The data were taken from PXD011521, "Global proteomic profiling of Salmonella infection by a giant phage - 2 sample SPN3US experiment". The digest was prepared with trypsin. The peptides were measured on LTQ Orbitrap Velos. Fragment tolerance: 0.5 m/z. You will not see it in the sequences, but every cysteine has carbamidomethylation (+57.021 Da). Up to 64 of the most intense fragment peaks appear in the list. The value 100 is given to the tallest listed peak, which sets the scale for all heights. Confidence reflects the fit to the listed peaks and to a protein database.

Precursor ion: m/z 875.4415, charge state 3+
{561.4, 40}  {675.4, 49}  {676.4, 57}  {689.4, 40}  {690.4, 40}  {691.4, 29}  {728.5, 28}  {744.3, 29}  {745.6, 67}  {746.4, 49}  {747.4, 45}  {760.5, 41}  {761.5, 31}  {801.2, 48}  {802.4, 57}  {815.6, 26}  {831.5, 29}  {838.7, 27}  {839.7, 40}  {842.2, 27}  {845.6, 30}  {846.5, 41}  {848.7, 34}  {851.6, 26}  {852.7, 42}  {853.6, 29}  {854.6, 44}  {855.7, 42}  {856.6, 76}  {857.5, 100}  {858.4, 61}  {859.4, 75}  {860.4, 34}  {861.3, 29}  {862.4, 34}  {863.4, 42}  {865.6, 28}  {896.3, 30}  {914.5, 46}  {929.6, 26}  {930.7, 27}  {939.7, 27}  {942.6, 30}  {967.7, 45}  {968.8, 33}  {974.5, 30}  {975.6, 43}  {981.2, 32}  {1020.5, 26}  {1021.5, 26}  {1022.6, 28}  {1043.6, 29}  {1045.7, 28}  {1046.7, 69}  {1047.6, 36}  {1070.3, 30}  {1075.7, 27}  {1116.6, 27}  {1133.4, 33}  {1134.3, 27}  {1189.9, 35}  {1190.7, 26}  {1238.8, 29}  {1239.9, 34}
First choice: LDIATGETIEFAEVLM[Dioxidation]IANGEEVK - 0.40
Measured neutral mass: 2623.303 Da
Explained peaks: y5 561.4, y6 675.4, b14²⁺ 745.6, y7 746.4, b15²⁺ 802.4, y8 859.4, y8 M+1 860.4, b9 914.5, b18²⁺ 975.6, y9 1022.6, b10 1043.6, b21-H2O²⁺ 1116.6, b23²⁺ 1239.9